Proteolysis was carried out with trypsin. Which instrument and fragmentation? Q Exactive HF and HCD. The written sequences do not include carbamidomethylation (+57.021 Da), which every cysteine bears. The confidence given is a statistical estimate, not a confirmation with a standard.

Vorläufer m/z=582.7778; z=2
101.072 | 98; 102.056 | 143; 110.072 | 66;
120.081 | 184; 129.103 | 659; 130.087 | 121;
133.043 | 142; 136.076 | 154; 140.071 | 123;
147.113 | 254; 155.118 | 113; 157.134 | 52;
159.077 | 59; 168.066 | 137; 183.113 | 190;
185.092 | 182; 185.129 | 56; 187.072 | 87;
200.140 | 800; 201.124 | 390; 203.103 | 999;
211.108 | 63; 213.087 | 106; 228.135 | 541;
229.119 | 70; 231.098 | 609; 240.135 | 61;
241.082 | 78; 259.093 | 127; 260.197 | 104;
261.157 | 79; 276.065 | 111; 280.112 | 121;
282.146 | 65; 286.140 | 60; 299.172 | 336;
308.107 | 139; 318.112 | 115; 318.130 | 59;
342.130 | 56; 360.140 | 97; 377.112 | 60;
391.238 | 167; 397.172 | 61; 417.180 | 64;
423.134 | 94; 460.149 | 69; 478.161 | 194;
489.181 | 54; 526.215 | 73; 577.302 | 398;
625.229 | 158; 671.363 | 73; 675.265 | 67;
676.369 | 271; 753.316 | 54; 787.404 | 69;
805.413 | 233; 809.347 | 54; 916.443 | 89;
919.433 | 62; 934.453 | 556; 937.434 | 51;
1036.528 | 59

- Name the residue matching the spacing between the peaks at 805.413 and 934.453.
  Taking the difference yields 129.040, in agreement with glutamate (E), residue mass 129.043.

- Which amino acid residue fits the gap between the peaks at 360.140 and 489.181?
  Observed 129.041, residue mass 129.043, matched to glutamate (E).

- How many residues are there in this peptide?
  Peptide length = 10 residues.

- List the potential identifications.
  TEEEVGEMIK (prob. 99%)

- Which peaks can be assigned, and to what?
  * 102.056 = E immonium
* 129.103 = y1-H2O
* 130.087 = y1-NH3
* 147.113 = y1
* 203.103 = a2
* 213.087 = b2-H2O
* 231.098 = b2
* 260.197 = y2
* 286.140 = internal EVG
* 318.112 = internal GEM
* 342.130 = b3-H2O
* 360.140 = b3
* 391.238 = y3
* 417.180 = internal VGEM
* 489.181 = b4
* 577.302 = y5
* 676.369 = y6
* 787.404 = y7-H2O
* 805.413 = y7
* 916.443 = y8-H2O
* 934.453 = y8